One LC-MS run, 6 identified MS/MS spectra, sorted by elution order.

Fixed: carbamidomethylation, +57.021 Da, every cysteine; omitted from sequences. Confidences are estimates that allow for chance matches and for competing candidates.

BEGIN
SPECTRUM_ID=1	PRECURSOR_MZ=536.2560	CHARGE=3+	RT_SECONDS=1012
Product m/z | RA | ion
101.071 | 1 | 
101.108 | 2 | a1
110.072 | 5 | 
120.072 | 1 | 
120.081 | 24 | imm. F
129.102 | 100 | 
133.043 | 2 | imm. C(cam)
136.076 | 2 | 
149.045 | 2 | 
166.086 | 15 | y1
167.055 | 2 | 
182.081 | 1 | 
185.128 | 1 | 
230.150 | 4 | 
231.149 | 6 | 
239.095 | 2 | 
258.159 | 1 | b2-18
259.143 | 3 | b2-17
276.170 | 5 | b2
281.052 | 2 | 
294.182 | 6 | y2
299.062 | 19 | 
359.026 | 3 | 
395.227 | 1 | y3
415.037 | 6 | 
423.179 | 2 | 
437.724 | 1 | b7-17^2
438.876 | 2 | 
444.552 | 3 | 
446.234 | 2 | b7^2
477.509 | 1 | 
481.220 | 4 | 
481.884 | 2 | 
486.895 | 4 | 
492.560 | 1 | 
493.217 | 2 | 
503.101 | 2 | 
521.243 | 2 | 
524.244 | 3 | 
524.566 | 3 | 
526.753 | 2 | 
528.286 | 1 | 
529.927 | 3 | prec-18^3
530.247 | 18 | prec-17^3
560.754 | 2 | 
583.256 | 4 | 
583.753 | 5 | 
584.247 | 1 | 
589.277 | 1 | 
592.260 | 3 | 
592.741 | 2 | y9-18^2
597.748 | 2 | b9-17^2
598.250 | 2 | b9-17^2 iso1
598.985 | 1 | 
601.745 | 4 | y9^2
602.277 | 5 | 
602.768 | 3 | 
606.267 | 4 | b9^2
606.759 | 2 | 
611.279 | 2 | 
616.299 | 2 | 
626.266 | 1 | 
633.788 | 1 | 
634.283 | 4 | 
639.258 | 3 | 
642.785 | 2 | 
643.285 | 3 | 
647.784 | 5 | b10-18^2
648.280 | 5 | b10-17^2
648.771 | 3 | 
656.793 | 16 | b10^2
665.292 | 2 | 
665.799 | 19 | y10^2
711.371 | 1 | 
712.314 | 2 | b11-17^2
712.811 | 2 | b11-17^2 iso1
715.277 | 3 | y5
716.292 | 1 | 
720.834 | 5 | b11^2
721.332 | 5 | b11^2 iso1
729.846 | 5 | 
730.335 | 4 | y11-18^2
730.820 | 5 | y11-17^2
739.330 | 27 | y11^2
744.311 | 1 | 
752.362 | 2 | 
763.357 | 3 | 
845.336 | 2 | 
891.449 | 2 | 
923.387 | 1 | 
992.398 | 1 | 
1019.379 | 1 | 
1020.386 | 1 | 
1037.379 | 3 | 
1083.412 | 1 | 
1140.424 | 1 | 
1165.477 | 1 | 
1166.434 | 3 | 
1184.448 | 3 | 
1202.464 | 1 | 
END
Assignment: KFKSREDCCTKF isolated at M+1 (confidence 0.99)

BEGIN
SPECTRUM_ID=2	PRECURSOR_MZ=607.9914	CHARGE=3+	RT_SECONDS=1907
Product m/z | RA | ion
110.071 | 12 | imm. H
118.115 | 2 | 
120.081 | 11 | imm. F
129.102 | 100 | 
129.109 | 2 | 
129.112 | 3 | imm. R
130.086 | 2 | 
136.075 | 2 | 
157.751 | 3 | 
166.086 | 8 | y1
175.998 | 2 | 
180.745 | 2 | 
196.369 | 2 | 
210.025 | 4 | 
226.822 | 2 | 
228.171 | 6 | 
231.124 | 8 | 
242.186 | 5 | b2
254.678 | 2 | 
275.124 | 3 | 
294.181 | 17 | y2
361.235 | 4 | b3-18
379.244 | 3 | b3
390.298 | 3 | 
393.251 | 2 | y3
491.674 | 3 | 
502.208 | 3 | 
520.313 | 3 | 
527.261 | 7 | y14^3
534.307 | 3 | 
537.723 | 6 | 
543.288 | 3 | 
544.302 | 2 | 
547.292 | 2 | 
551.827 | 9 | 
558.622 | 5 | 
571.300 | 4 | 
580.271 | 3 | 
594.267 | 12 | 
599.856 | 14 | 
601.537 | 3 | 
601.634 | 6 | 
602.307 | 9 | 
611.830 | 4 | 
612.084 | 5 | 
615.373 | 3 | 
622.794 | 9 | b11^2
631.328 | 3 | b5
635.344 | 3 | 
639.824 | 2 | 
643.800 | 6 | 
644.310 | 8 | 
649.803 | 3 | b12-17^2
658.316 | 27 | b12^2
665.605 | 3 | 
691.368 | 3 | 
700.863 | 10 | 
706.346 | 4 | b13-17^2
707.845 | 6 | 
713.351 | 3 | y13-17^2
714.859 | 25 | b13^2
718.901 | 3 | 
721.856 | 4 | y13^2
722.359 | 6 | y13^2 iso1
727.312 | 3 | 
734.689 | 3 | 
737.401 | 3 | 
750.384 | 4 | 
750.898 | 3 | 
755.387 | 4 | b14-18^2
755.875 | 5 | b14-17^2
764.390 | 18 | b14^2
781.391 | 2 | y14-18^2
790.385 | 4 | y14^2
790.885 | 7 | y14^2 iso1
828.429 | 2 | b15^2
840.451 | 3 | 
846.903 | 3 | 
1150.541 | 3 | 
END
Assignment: LKHHDGRNNGDAIVKF isolated at M+1 (confidence 0.99)

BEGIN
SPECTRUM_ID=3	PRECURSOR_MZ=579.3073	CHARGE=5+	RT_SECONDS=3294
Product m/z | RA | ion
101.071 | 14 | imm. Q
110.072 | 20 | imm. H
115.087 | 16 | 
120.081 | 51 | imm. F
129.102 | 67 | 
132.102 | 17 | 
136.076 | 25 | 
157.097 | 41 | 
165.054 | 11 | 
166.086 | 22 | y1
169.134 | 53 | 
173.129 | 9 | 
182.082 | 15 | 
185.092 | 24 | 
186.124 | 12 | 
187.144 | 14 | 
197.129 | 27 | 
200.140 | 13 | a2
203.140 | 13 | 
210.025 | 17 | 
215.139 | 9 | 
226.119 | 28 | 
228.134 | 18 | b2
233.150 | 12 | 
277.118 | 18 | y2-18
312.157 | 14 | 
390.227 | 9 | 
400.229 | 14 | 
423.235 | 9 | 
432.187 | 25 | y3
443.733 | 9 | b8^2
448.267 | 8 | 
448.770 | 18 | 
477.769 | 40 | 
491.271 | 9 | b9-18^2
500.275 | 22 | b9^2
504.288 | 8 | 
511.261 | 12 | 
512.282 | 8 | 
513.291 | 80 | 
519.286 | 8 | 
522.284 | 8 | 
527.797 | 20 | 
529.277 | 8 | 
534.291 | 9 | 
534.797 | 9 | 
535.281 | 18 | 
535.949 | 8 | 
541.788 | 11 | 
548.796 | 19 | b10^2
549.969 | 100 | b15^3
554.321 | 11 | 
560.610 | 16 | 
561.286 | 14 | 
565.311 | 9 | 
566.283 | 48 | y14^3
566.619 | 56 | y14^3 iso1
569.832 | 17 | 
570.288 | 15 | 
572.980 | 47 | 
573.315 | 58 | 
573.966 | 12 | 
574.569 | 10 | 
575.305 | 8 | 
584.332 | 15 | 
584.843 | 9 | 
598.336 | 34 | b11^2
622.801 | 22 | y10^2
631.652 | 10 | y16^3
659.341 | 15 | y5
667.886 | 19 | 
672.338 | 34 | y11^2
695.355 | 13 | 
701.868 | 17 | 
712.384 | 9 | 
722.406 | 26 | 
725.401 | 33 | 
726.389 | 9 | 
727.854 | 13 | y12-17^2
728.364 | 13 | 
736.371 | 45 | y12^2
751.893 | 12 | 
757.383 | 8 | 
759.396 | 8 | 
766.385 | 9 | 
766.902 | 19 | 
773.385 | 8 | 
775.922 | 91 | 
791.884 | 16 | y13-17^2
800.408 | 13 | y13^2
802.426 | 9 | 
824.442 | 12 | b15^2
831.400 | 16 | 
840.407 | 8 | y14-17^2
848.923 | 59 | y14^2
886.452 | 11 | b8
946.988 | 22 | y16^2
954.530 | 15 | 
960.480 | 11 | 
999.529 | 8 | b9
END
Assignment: INNKACGKIPVPQQVARDQDKVHEF isolated at M+1 (confidence 0.99)

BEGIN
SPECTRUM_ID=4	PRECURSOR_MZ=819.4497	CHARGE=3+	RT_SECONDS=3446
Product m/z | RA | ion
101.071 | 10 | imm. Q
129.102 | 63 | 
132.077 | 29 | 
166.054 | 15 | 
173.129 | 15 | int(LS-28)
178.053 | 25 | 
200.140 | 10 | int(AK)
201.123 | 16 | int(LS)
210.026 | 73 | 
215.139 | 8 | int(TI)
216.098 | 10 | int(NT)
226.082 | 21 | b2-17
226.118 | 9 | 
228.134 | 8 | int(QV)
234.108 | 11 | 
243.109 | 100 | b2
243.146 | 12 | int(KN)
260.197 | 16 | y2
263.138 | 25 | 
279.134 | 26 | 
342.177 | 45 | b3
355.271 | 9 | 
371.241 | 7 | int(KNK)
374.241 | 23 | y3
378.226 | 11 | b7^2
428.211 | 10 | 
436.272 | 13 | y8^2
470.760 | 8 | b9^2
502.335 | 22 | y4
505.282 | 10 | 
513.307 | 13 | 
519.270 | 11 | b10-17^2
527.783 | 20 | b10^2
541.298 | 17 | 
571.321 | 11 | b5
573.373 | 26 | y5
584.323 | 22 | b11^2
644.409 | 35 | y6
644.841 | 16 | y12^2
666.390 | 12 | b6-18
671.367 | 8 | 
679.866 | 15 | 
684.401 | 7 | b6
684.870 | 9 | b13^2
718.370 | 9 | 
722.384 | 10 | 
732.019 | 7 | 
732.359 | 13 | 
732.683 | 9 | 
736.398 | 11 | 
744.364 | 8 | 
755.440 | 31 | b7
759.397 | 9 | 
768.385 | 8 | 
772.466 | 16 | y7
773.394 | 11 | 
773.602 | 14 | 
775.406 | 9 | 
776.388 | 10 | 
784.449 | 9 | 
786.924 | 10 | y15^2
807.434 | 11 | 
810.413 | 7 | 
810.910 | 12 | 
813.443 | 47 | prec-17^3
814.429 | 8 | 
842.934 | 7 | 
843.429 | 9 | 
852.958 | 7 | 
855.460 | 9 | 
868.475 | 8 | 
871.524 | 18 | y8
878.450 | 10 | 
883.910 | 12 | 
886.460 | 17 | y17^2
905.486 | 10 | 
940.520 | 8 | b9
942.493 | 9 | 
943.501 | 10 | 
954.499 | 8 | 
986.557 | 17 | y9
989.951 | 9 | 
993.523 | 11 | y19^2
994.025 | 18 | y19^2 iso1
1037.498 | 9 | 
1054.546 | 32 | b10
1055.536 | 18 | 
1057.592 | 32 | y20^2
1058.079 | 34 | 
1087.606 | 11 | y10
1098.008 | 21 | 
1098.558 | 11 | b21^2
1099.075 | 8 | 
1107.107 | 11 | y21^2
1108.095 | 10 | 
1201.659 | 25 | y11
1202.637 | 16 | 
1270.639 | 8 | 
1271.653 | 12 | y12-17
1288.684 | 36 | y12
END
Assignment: NQVKTIAQGNLSNTDVQAAKNKL isolated at M+1 (confidence 0.99)

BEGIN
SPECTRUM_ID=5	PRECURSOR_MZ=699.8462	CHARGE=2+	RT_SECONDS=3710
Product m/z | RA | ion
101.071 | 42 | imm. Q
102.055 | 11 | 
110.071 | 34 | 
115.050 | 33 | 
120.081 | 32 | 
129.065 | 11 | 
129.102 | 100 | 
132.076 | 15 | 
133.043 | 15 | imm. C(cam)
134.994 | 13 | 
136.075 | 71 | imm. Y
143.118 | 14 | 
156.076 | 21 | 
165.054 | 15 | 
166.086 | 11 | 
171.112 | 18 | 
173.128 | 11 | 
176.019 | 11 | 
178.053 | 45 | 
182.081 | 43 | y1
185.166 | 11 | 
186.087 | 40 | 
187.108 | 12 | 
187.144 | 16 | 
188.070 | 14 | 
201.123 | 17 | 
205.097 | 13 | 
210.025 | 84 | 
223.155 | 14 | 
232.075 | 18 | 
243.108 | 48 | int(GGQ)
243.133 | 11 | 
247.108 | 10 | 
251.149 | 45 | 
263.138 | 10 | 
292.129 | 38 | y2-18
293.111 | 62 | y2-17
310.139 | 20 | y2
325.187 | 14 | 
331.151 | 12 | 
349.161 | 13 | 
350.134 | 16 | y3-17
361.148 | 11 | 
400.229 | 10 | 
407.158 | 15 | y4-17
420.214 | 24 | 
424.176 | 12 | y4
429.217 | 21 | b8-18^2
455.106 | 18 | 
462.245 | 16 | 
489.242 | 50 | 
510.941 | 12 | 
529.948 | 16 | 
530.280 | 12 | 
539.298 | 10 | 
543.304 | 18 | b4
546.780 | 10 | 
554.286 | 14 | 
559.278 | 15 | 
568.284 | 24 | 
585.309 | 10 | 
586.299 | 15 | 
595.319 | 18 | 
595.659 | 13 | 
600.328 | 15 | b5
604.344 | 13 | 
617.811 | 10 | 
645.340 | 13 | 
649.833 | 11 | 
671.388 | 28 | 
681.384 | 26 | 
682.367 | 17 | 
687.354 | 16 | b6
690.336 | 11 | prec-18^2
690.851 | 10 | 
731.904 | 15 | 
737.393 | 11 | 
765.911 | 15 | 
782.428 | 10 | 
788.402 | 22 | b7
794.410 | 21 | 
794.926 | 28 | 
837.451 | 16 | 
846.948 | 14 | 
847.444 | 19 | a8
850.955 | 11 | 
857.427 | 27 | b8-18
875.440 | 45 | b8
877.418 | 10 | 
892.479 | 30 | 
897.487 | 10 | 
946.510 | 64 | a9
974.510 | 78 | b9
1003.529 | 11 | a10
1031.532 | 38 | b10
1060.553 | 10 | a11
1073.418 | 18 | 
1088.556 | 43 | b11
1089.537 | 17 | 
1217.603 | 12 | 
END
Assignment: RLCLGSTSVGGQY isolated at M+1 (confidence 0.99)

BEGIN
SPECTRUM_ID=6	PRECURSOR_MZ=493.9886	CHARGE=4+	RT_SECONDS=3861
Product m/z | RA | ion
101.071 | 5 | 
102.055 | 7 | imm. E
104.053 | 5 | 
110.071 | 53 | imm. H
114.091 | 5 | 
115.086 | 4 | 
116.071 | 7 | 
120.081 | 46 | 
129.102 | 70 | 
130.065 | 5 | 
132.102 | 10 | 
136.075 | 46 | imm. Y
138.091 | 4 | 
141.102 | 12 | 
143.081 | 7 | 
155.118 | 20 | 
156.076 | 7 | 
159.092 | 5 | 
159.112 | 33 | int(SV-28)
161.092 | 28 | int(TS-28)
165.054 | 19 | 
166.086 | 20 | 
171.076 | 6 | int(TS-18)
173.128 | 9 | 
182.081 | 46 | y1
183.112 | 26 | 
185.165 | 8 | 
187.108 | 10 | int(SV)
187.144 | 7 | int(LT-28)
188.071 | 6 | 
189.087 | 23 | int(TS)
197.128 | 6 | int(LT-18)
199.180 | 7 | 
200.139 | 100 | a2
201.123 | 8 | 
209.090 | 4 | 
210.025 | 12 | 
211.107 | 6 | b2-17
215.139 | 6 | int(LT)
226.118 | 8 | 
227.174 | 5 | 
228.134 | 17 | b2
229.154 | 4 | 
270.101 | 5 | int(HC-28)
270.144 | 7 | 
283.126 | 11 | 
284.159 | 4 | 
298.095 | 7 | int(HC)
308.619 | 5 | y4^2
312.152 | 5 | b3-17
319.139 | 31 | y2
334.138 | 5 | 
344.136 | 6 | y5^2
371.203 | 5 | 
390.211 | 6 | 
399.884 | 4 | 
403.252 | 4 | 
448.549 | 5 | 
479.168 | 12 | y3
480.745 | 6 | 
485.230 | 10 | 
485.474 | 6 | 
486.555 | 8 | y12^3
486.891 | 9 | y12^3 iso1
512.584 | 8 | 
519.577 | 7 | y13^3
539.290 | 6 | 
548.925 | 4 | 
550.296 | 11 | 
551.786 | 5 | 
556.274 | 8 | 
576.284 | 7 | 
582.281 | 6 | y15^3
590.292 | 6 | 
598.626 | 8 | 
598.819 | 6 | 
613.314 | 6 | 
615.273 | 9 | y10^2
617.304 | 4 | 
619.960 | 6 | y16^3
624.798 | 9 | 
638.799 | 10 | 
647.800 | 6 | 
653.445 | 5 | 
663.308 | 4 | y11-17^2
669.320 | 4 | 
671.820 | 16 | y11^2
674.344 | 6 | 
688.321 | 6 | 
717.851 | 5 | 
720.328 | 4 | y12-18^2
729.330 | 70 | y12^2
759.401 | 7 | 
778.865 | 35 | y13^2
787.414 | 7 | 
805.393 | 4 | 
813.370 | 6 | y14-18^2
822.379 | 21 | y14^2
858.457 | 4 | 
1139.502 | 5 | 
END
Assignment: NLTSVDLVRASEAHCHY isolated at M+1 (confidence 0.99)

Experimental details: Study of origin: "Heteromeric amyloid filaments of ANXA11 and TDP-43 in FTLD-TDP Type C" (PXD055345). The sample originates from Homo sapiens. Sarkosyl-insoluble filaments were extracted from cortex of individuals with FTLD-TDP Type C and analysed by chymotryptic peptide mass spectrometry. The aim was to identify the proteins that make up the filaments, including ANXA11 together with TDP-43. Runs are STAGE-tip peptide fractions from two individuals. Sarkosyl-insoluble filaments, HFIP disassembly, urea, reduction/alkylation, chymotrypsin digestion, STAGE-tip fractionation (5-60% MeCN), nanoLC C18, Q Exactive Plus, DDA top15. Protease: chymotrypsin. For these measurements the instrument was Q Exactive Plus and fragmentation was done by HCD.